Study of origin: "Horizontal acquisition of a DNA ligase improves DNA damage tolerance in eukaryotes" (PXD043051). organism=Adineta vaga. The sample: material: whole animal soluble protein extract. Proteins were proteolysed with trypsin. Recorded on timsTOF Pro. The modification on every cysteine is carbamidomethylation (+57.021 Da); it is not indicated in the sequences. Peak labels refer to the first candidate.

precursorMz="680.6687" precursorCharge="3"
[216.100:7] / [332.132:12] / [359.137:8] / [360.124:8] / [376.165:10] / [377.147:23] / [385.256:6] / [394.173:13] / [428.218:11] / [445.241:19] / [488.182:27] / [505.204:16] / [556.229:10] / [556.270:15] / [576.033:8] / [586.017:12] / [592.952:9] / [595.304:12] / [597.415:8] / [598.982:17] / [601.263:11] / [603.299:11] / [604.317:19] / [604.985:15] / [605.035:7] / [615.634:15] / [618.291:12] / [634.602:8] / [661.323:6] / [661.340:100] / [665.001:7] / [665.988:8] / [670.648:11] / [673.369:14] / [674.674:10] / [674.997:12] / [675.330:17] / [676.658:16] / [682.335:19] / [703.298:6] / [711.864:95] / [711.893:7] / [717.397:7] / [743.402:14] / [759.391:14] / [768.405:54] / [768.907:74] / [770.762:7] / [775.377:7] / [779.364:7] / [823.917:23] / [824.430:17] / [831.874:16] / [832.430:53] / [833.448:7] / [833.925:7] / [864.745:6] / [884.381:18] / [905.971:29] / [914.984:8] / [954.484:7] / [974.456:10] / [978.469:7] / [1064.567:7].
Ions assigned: y4+ (445.24); y7+ (743.40); y10++ (556.27); y12++ (661.34); y13++ (711.86); y14++ (768.41); y15++ (832.43); y16++ (905.97); y16+++ (604.32); b3+ (377.15); b4+ (505.20); b5+ (618.29); y4-NH3+ (428.22); y14-H2O++ (759.39); y15-NH3++ (823.92); y17-NH3++ (954.48); b3-H2O+ (359.14); b3-NH3+ (360.12); b4-NH3+ (488.18); b5-NH3+ (601.26); p-H2O+++ (674.67); p-NH3+++ (675.00); p-NH3+++ M+1 (675.33); y14++ M+1 (768.91)
Peptide call: DNFQITPIHCAAINPNSK (confidence 0.99)
PTMs: only the fixed ones | Molecular formula: C88H138N26O28S | Monoisotopic mass: 2038.9895 Da | Precursor error: -2.5 ppm | Intensity explained: 62% | Cleavages seen: 8 of 17 | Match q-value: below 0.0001 | Neutral mass: 2038.984 Da | Order not shown by the fragments: D1-N2, P7-I8, H9-A11, A12-N14, P15-K18